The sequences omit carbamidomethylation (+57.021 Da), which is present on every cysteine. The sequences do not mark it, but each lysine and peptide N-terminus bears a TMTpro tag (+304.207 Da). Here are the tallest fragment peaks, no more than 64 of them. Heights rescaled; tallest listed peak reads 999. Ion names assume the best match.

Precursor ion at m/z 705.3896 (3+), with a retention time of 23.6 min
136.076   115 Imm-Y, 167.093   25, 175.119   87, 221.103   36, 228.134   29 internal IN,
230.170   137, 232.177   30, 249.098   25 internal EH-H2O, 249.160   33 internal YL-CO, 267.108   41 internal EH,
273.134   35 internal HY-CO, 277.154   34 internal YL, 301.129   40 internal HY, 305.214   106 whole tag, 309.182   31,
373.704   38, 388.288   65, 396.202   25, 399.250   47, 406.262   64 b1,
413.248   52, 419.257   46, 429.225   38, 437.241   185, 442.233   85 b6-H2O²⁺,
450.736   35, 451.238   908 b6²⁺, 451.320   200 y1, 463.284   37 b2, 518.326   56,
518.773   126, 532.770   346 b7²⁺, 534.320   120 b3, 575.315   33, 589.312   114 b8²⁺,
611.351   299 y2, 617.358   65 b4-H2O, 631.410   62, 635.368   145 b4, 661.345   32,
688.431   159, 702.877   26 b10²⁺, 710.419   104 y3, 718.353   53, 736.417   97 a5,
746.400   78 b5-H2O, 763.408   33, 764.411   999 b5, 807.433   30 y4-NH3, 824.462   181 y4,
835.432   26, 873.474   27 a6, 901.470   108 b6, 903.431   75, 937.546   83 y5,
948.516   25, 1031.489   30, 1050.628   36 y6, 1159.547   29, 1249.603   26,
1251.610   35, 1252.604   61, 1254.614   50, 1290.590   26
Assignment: TGATEHYLINVCK
Est. probability: 0.99
Modified residues: only the fixed ones
Molecular formula: C81[13C]14H154N20[15N]4O27S
Explained intensity: 72%
Bond coverage: 12 of 12
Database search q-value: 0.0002
Neutral mass: 2113.147 Da

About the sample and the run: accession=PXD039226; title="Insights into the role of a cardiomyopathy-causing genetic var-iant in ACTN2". organism=Mus musculus. Experimental condition: strain: C57BL/6J; material: embryonic heart ventricle; time: embryonic day 15.5; multiplexed genotypes: wild type and homozygous Actn2 p.Met228Thr (6 each). Digestion protease: trypsin. Instrument = Q Exactive HF.